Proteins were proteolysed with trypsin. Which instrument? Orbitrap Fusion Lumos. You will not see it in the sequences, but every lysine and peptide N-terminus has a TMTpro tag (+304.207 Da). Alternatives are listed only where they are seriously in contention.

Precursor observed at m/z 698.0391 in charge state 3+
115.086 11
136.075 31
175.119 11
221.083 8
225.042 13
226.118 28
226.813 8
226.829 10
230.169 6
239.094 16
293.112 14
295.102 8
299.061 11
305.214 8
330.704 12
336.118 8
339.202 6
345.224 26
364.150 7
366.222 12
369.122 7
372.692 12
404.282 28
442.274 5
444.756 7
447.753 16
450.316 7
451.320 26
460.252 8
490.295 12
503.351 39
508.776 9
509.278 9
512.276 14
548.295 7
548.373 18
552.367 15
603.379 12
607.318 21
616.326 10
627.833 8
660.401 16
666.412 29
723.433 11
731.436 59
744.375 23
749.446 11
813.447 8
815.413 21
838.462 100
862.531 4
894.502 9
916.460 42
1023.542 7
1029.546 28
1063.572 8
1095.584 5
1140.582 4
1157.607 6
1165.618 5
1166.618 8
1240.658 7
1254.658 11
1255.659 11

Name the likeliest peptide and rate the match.
VVYGDPQLTAHFDAVR [90%]

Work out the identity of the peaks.
ion	m/z
imm Y	136.075
y1	175.119
PQ internal	226.118
cleaved tag	305.214
YGD internal	336.118
PQL internal	339.202
y3	345.224
y6 2+	372.692
b1	404.282
y4	460.252
b2	503.351
y5	607.318
y11 2+	627.833
b3	666.412
b4	723.433
y6	744.375
y7	815.413
b5	838.462
y8	916.460
y9	1029.546
b7	1063.572
y10-NH3	1140.582
y10	1157.607
y11	1254.658
y11 M+1	1255.659
Looks chimeric with: GQIGAYEAALM[Oxidation]NTK [z=3] - y1 451.320, b2 490.295, y2 552.367, b3 603.379, b4 660.401, b5 731.436, y4 813.447, b6 894.502, b7 1023.542, b9 1165.618